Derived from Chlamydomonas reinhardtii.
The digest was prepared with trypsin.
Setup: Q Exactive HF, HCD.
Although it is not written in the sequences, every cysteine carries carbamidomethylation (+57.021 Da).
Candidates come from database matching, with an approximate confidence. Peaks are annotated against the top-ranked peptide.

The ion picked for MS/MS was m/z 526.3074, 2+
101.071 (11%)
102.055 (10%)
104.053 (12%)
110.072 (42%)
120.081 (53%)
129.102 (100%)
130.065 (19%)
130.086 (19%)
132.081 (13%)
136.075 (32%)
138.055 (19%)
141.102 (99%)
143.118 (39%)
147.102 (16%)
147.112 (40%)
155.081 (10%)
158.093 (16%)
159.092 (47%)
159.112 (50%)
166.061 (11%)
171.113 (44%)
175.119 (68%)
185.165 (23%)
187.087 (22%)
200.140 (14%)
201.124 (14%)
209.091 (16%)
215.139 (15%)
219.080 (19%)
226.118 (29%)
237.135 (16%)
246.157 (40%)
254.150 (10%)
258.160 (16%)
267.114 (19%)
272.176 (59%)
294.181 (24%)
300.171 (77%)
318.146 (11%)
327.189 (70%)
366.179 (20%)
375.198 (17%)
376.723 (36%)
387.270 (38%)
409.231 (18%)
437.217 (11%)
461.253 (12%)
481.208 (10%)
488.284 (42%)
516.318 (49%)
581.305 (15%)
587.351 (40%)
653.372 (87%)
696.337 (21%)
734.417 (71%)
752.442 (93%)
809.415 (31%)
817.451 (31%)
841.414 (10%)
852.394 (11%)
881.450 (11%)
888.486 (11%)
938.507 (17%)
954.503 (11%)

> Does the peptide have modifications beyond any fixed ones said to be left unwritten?
No modification to report.

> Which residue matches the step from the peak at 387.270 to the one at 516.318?
Gap: 129.048 | Match: glutamate (E) | Residue mass: 129.043

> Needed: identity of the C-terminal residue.
It is arginine (R).

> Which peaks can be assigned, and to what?
175.119 y1 +R, 387.270 y3 +VL, 516.318 y4 +E, 653.372 y5 +H, 327.189 y5++, 752.442 y6 +V, 376.723 y6++, 300.171 b2 +LW, 158.093 y1-NH3, 461.253 y7-NH3++, 272.176 a2, 366.179 internal VHE, 102.055 Imm-E, 110.072 Imm-H, 159.092 Imm-W

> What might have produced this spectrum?
  LWVHEVLR (99%)

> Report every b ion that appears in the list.
b2.

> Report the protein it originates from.
AAA+ ATPase domain-containing protein (CHLRE_02g107350v5, A0A2K3E2Q0), residues 2941 to 2948; it is shared, with other genes numbering 2.

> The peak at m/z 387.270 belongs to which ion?
The ion y3 accounts for m/z 387.270: the last 3 residues (VLR), charge 1+.